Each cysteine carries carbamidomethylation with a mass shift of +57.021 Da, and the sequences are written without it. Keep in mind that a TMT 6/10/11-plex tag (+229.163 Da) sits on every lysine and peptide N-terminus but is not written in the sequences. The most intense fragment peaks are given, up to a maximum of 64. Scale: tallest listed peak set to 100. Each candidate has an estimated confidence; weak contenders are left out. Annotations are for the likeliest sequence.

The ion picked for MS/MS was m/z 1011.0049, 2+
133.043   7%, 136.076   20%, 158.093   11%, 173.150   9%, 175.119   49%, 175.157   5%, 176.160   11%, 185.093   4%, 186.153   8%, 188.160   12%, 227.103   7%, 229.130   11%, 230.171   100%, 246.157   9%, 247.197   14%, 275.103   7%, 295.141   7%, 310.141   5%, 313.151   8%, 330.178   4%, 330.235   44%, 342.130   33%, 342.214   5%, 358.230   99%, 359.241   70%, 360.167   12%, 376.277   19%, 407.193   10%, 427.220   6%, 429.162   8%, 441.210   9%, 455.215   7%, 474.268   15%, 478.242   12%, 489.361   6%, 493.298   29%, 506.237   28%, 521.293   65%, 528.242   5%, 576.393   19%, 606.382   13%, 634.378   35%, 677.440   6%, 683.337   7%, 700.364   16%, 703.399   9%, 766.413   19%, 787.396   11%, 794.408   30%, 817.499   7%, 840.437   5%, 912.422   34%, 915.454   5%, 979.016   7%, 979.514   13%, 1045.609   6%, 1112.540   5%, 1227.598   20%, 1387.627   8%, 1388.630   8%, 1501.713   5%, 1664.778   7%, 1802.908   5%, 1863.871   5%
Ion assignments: 133.04 -> immonium C(cam) | 136.08 -> immonium Y | 158.09 -> y1-17 | 175.12 -> y1 | 185.09 -> internal PS | 227.10 -> internal PE | 229.13 -> y2-17 | 230.17 -> cleaved tag | 246.16 -> y2 | 295.14 -> internal PSQ-18 | 313.15 -> internal PSQ | 330.24 -> a1 | 342.13 -> internal PED | 342.21 -> y3-17 | 358.23 -> b1 | 359.24 -> y3 | 429.16 -> internal SPED | 441.21 -> internal PSQQ | 455.22 -> internal PEDL | 474.27 -> y4 | 493.30 -> a2 | 521.29 -> b2 | 528.24 -> internal PSQQS | 606.38 -> a3 | 634.38 -> b3 | 683.34 -> y6-17 | 700.36 -> y6 | 766.41 -> a4 | 787.40 -> y7 | 794.41 -> b4 | 915.45 -> y8 | 1112.54 -> y10-18 | 1227.60 -> y11 | 1387.63 -> y12 | 1388.63 -> y12+i
Likeliest peptide: QYLCPSQQSPEDLAR
Conf.: 99%
Other contenders: nothing close
Theoretical neutral mass: 2019.9887 Da
Precursor mass error: +3.2 ppm
Intensity explained: 73%
Bonds covered: 11 of 14
Species: Mus musculus

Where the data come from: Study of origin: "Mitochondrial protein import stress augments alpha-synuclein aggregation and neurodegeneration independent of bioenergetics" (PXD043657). The sample was obtained from Mus musculus. Triton X-100 insoluble spinal cord fraction, EasyPep trypsin/Lys-C digestion, TMT labelling, pooled, high-pH reversed-phase fractionation into 8 fractions, 135 min nanoLC gradient, Orbitrap Fusion Lumos, MS2 at 50k resolution. Sample details: material: spinal cord, Triton X-100 insoluble fraction; extract: 0.5% Triton X-100 insoluble fraction. The proteins had been digested by trypsin. Instrument for these spectra: Orbitrap Fusion Lumos.